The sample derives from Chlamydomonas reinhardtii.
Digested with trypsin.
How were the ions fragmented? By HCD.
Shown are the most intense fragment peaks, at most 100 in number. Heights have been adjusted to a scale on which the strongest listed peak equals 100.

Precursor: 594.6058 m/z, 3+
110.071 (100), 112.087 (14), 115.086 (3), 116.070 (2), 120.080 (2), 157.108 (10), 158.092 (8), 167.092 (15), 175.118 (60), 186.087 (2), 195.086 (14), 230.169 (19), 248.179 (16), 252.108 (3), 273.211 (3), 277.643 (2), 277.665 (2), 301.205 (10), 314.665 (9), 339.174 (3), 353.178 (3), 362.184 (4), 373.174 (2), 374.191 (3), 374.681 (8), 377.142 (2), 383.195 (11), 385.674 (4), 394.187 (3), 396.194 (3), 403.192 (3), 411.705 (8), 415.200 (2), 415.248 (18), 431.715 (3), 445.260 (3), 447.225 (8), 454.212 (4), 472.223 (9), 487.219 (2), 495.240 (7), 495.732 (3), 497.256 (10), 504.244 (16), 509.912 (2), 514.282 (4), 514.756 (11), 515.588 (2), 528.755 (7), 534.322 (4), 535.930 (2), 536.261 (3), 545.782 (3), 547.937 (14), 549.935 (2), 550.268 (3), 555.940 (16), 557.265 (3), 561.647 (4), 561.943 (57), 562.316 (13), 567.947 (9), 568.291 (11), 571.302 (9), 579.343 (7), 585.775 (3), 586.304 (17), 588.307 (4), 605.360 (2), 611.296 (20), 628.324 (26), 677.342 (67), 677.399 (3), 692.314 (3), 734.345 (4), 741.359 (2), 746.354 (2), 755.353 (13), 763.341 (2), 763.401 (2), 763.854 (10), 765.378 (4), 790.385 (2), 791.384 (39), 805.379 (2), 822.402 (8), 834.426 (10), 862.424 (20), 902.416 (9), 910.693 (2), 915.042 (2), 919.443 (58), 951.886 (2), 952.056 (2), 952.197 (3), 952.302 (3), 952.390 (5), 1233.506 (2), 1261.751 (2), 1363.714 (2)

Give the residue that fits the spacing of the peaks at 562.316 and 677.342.
Difference 115.026, in line with aspartate (D) (residue mass 115.027).

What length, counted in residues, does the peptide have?
The peptide has 15 residues.

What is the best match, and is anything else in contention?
{"(+229.16)-ANFDNAGHGGS(+79.97)GGRR": 0.99}

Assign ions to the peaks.
175.118 = y1, 445.260 = y4, 301.205 = b1, 415.248 = b2, 562.316 = b3, 677.342 = b4, 791.384 = b5, 862.424 = b6, 919.443 = b7, 528.755 = b8 2+, 557.265 = b9 2+, 585.775 = b10 2+, 157.108 = y1-H2O, 158.092 = y1-NH3, 514.282 = y5-H3PO4, 571.302 = y6-H3PO4, 628.324 = y7-H3PO4, 314.665 = y7-H3PO4 2+, 765.378 = y8-H3PO4, 383.195 = y8-H3PO4 2+, 822.402 = y9-H3PO4, 411.705 = y9-H3PO4 2+, 447.225 = y10-H3PO4 2+, 504.244 = y11-H3PO4 2+, 692.314 = y14-H3PO4 2+, 902.416 = b7-NH3, 755.353 = b14-H3PO4 2+, 273.211 = a1, 534.322 = a3, 834.426 = a6, 561.943 = precursor-H3PO4 3+, 167.092 = internal-GH-CO, 186.087 = internal-NA, 195.086 = internal-GH, 252.108 = internal-GHG, 377.142 = internal-NFD, 110.071 = imm H, 112.087 = imm R-NH3, 120.080 = imm F, 230.169 = intact tag

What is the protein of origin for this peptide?
PAS domain-containing protein (CHLRE_08g362100v5, A0A2K3DGM5), residues 2300 to 2314 (not unique: other genes encoding it, 1).

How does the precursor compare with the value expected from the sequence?
The calculated value is m/z 594.6059, and the resulting error is -0.1 ppm.